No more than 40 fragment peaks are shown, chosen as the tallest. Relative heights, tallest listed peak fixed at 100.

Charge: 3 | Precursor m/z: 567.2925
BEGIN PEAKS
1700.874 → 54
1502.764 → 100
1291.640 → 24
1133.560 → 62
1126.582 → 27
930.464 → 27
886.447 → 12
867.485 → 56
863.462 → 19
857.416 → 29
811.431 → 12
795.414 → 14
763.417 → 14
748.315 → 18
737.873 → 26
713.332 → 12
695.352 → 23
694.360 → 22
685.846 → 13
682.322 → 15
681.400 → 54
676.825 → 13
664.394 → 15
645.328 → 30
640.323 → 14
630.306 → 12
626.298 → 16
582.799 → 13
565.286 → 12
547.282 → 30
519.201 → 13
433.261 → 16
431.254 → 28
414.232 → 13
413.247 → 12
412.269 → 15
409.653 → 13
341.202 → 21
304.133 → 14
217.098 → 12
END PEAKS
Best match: PELAYC(cam)VWHIQVGK, 85%
PTMs: carbamidomethylation on C6; Formula: C79H118N20O20S; Precursor error: +0.3 ppm; Bonds covered: 5 of 13; Organism: Mus musculus; Observed mass: 1698.856 Da
Fragment annotation: 431.25: y4 | 681.40: y6 | 341.20: y6++ | 867.49: y7 | 1126.58: y9 | 645.33: y10++ | 413.25: y4-H2O | 414.23: y4-NH3 | 626.30: b10-H2O++ | 565.29: WHIQ internal

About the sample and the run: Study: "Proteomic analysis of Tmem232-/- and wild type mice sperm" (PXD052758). Origin (species): Mus musculus. Recorded for this sample: material: sperm from caudal epididymis; time: 8 weeks old; multiplexed genotypes: Tmem232 knockout and wild type. Protease used: trypsin. Instrument | timsTOF Pro. Fragment m/z values are singly charged equivalents where a charge could be assigned, and as recorded otherwise.